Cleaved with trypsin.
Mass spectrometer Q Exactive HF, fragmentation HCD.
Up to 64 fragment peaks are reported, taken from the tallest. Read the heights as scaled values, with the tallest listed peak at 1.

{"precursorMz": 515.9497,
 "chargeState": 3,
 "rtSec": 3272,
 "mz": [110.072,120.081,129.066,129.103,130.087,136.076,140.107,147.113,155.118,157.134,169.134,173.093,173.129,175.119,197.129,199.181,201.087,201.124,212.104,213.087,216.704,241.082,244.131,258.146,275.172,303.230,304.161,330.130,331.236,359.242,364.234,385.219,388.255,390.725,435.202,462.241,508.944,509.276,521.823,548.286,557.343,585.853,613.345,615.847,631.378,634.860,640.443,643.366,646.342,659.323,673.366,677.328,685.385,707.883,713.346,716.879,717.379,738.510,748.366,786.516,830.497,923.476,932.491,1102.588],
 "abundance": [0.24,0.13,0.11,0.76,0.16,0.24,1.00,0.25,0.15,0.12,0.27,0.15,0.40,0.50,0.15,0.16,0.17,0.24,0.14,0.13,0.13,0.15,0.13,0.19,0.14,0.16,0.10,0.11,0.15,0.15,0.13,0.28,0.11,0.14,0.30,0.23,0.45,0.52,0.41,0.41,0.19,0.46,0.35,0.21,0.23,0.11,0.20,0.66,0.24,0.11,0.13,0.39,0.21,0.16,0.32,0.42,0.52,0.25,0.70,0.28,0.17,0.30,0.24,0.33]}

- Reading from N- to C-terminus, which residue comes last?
  The residue is arginine (R).

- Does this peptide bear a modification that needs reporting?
  Yes. To report: propionylation on K7.

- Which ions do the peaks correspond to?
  {"a2": 173.129, "y1": 175.119, "b2": 201.124, "y2": 304.161, "y3": 435.202, "y4": 548.286, "y10++": 615.847, "y5-H2O": 659.323, "y11++": 673.366, "y5": 677.328, "y12++": 716.879, "y12++ isotope": 717.379, "y6": 748.366, "y7": 932.491, "y9": 1102.588}

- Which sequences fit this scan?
  LSDKGLK[+56.0262]AELMER 0.90

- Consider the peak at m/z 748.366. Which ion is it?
  At m/z 748.366 the ion is y6, which denotes the last 6 residues (AELMER), charge 1+.

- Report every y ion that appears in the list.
  y1, y2, y3, y4, y5, y6, y7, y9, y10, y11 and y12.

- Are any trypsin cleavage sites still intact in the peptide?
  missed=1; after K4.